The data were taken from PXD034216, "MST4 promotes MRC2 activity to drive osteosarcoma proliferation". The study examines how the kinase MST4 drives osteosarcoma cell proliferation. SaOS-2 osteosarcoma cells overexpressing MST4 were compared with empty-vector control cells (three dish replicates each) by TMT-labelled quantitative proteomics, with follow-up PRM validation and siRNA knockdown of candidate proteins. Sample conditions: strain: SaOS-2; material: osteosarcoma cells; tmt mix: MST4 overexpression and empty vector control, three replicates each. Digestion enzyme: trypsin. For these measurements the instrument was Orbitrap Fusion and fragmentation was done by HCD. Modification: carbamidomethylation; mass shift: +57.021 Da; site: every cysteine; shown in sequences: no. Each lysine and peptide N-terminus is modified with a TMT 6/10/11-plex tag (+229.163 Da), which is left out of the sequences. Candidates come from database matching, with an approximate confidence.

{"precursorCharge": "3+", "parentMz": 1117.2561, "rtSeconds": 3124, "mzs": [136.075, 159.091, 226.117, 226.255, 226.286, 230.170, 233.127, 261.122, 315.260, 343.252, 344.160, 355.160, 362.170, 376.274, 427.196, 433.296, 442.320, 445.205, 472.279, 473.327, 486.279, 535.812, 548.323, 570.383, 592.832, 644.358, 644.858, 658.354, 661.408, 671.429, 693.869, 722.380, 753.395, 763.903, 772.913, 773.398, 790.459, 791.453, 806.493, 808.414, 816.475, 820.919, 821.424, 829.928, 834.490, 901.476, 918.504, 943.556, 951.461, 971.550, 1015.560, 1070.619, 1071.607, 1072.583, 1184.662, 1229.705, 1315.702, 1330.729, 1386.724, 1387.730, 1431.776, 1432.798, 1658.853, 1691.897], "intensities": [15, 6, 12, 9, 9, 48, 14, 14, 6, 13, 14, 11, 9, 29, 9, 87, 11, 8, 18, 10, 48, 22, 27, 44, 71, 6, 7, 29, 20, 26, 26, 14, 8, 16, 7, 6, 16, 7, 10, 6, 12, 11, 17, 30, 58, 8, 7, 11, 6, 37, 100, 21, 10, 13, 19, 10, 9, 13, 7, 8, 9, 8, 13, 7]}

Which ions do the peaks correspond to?
y1+ +K at 376.274, y2+ +G at 433.296, y3+ +N[Deamidated] at 548.323, y4+ +I at 661.408, y5+ +E at 790.459, y6+ +Q at 918.504, y7+ +P at 1015.560, y9+ +IT at 1229.705, y10+ +T at 1330.729, y11+ +T at 1431.776, y13+ +PY at 1691.897, b1+ +I at 343.252, b2+ +V at 442.320, b3+ +Q at 570.383, b4+ +T at 671.429, b5+ +Y at 834.490, b6+ +H at 971.550, b6++ at 486.279, b7+ +V at 1070.619, b7++ at 535.812, b8+ +N at 1184.662, b8++ at 592.832, b9+ +M at 1315.702, b9++ at 658.354, b10+ +A at 1386.724, b10++ at 693.869, b11++ +G at 722.380, b12++ +T at 772.913, b13+ +N at 1658.853, b13++ at 829.928, y6-NH3+ at 901.476, b5-H2O+ at 816.475, b12-H2O++ at 763.903, b13-H2O++ at 820.919, b13-NH3++ at 821.424, b15-NH3++ at 951.461, a1+ at 315.260, a5+ at 806.493, a6+ at 943.556, int PQ at 226.117, int PY-CO at 233.127, int PY at 261.122, int PYT-H2O at 344.160, int PQE at 355.160, int PYT at 362.170, immonium Y at 136.075, intact tag at 230.170, b10+ 13C at 1387.730

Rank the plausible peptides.
IVQTYHVNMAGTNPYTTITPQEIN[Deamidated]GK [99%]

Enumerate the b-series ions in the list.
b1, b2, b3, b4, b5, b6, b7, b8, b9, b10, b11, b12 and b13.

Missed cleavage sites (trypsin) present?
None were missed.

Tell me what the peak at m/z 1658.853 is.
The annotation at m/z 1658.853 is b13+, which stands for the first 13 residues (IVQTYHVNMAGTN), charge 1+.